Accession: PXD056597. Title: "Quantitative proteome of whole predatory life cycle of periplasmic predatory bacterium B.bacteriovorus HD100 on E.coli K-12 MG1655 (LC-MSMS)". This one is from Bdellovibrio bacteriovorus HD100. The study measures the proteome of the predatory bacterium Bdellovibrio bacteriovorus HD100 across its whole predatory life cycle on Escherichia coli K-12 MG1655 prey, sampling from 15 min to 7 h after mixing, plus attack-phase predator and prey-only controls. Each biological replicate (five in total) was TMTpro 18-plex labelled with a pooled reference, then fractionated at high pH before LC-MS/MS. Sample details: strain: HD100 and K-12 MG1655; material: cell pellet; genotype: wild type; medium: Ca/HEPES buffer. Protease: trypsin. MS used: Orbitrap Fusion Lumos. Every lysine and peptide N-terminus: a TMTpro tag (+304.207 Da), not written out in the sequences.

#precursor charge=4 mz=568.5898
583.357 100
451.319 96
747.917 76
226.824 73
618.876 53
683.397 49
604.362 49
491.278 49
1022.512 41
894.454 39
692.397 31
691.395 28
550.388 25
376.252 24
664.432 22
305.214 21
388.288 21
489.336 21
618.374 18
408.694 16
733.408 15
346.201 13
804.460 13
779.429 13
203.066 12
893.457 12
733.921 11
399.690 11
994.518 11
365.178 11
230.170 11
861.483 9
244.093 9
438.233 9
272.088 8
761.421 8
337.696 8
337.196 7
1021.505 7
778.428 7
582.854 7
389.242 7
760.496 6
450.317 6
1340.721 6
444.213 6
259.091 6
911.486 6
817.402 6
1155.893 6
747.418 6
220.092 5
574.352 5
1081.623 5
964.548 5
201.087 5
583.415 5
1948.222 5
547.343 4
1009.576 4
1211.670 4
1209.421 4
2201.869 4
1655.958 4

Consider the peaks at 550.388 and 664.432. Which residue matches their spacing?
The match is asparagine (N): gap 114.044, residue mass 114.043.

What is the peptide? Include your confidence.
ALEDKAEELNVK, 99%

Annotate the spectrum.
201.09 AE internal, 259.09 EE internal, 305.21 intact tag, 376.25 b1, 451.32 y1, 489.34 b2, 550.39 y2, 574.35 b5-H2O++, 583.36 b5++, 618.37 b3, 618.88 b6++, 664.43 y3, 683.40 b7++, 733.41 b4, 747.92 b8++, 760.50 y4-NH3, 804.46 b9++, 861.48 b10++

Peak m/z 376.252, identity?
Peak at m/z 376.252, assigned b1: the first residue (A), charge 1+.

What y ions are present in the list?
y1, y2 and y3.